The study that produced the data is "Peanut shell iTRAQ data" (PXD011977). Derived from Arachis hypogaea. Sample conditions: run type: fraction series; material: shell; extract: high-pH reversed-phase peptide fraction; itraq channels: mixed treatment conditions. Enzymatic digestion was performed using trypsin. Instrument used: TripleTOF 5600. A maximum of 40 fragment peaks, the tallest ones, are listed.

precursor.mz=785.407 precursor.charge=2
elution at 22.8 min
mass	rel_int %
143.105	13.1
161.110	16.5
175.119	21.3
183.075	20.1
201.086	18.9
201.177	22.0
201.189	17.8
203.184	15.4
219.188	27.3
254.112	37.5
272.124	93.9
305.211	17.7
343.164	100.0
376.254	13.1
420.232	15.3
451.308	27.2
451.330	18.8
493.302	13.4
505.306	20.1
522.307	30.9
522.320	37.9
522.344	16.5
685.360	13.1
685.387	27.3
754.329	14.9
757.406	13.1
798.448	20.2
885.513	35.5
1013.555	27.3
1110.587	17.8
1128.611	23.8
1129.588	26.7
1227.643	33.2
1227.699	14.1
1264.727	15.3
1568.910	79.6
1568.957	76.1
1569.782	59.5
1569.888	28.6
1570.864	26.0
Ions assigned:
mz,ion
175.119,y1
183.075,b2-H2O
201.086,b2
254.112,b3-H2O
272.124,b3
343.164,b4
522.320,y4
685.360,y12++
685.387,y5
754.329,b8-H2O
798.448,y6
1013.555,y8
1110.587,y9-H2O
1227.643,y10
Likeliest peptide: (+42.01)-GTAAVDQSLYPLHR
P(correct): 99%
PTMs: acetylation on the N-terminus
Calculated monoisotopic mass: 1568.7947 Da
Cleavages seen: 8 of 13
Stretches of unproven order: G1-T2, V5-D6, Q7-S8, P11-H13